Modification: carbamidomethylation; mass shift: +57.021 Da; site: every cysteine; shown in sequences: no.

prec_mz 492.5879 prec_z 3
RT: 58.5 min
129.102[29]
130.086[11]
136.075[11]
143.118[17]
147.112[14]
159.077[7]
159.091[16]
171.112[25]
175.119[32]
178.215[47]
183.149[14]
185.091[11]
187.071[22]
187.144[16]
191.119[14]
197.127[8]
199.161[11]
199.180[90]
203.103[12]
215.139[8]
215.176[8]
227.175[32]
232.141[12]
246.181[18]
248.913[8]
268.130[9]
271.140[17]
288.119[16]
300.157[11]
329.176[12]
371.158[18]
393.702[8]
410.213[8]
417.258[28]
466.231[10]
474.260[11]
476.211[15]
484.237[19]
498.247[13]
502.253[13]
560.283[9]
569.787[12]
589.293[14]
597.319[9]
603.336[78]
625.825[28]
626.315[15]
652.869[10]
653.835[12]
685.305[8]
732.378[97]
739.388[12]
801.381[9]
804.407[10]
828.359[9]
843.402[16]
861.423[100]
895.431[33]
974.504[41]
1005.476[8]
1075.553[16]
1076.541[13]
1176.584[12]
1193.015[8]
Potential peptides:
1. LGETTLEEWK[GG]R (high)
Mods: a diglycine remnant of ubiquitin on K10
Theoretical neutral mass: 1474.7416 Da
Matched intensity: 48%
Bonds covered: 9 of 10
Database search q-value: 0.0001
From protein: TRPM8 channel-associated factor 1 (TCAF1, Q9Y4C2)
Neutral mass: 1474.742 Da
Fragment assignments: 143.118 is a2, 159.077 is GE-CO internal, 159.091 is imm(W), 171.112 is b2, 175.119 is y1, 185.091 is TT-H2O internal, 187.071 is GE internal, 187.144 is TL-CO internal, 197.127 is TL-H2O internal, 203.103 is TT internal, 215.139 is TL internal, 288.119 is GET internal, 300.157 is b3, 417.258 is y2, 484.237 is b5-H2O, 502.253 is b5, 597.319 is b6-H2O, 603.336 is y3, 732.378 is y4, 843.402 is y5-H2O, 861.423 is y5, 974.504 is y6, 1075.553 is y7

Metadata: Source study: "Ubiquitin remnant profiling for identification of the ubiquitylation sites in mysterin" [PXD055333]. Species of origin: Homo sapiens. The sample: strain: HEK293T; material: cells; genotype: mysterin RZ finger mutant (H4509A) overexpression; extract: K-ε-GG ubiquitin remnant peptide enrichment. The proteins underwent trypsin digestion. Precursors were fragmented using HCD; instrument: Orbitrap Fusion Lumos.